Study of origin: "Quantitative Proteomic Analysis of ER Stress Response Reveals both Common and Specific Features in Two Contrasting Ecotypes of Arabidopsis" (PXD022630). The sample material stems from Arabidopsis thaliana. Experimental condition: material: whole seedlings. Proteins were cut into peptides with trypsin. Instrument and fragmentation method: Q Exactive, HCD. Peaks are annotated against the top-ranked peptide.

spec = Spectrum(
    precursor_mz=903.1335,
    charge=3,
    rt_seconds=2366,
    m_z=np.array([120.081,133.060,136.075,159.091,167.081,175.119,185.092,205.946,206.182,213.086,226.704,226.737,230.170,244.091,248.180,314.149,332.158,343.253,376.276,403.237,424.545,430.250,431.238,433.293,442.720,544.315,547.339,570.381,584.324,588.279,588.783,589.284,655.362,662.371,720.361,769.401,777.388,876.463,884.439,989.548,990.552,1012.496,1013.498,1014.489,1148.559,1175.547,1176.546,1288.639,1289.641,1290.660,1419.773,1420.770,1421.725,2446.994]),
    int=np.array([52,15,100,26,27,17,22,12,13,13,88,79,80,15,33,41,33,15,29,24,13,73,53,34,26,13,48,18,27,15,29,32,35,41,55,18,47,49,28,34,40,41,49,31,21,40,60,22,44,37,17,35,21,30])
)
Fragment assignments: y1 = 376.276; y2 = 433.293; y3 = 547.339; y4 = 662.371; y5 = 777.388; y6 = 876.463; y7 = 989.548; y11 = 1419.773; b2 = 430.250; b4 = 584.324; b5 = 655.362; b6 = 769.401; b7 = 884.439; b8 = 1012.496; b9 = 1175.547; b10 = 1288.639; int(PSF-H2O) = 314.149; int(PSF) = 332.158; int(PSFVI) = 544.315; immonium F = 120.081; immonium Y = 136.075; intact tag = 230.170; y7+i = 990.552; b8+i = 1013.498; b8+2i = 1014.489
Peptide call: [TMT6plex]-AEPGANDQYLPSFVIVDDNGK[TMT6plex] (almost certain)
Modified residues: a TMT 6/10/11-plex tag on the N-terminus and a TMT 6/10/11-plex tag on K21; Elemental formula: C115[13C]8H189N27[15N]2O39; Monoisotopic mass: 2706.3907 Da; Precursor mass error: -4.4 ppm; Explained intensity: 53%; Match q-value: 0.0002; Source protein: Probable 2,3-bisphosphoglycerate-independent phosphoglycerate mutase 2 (PGM2, Q9M9K1); Residues: 250-270; Measured neutral mass: 2706.379 Da